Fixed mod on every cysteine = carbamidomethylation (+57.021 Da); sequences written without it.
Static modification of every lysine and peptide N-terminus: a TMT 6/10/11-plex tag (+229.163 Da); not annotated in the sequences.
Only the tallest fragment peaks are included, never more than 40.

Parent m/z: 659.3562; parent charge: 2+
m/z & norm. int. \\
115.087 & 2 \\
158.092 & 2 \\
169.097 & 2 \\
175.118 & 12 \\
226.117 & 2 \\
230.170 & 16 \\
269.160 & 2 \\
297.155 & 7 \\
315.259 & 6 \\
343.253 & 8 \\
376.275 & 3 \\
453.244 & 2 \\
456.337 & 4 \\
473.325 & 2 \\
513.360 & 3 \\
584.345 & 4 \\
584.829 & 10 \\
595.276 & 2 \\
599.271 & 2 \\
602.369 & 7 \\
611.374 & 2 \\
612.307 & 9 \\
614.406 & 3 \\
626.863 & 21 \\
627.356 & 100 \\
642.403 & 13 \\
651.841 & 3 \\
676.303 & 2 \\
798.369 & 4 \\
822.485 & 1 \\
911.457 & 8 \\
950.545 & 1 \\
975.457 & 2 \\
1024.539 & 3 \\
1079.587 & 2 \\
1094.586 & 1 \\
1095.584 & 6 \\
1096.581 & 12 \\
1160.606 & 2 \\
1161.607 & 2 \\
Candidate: ILGEPM(ox)QER (0.99)
Mods: oxidation on M6 | Elemental formula: C53[13C]4H97N14[15N]O18S | Precursor error: +1.3 ppm | Explained intensity: 67% | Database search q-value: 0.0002 | Precursor neutral mass: 1316.698 Da | Stretches of unproven order: P5-E8
Annotated peaks: [(175.118, "y(1) +R"), (676.303, "y(5)"), (975.457, "y(8) +LGE"), (343.253, "b(1) +I"), (456.337, "b(2) +L"), (513.360, "b(3) +G"), (642.403, "b(4) +E"), (158.092, "y(1)-NH3"), (612.307, "y(5)-CH4SO"), (798.369, "y(7)-CH4SO"), (911.457, "y(8)-CH4SO"), (822.485, "b(6)-CH4SO"), (950.545, "b(7)-CH4SO"), (1079.587, "b(8)-CH4SO"), (315.259, "a(1)"), (614.406, "a(4)"), (627.356, "precursor-CH4SO²⁺"), (230.170, "cleaved tag")]

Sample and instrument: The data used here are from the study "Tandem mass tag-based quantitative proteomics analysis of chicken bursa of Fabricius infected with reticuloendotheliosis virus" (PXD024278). Source organism: Gallus gallus. Proteolysis was carried out with trypsin. Acquired on Q Exactive Plus with HCD.